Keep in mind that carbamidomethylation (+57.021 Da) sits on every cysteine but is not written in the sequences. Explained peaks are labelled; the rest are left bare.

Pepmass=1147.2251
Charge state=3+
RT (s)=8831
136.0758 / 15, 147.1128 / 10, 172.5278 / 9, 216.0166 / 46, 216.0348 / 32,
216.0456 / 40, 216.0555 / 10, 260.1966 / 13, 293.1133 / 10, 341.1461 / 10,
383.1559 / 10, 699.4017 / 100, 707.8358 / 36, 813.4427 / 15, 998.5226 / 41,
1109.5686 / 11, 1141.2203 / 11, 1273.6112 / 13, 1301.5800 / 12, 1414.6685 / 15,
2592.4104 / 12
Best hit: unknown
Measured neutral mass: 3438.653 Da

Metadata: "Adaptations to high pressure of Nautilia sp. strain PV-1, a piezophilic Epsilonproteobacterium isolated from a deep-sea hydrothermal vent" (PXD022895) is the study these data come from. The sample was taken from Nautilia sp. PV-1. The study examines how hydrostatic pressure affects protein expression in a piezophilic, thermophilic, chemolithoautotrophic deep-sea vent bacterium. Cells were grown in a high-pressure continuous culture at high pressure (20 MPa) and low pressure, and in low-pressure batch culture, and compared by label-free spectral-counting proteomics with two biological and two technical replicates. Sample details: strain: PV-1; material: cells; genome: NZ_CP026530. The peptides result from digestion with trypsin. Data were collected on Q Exactive HF.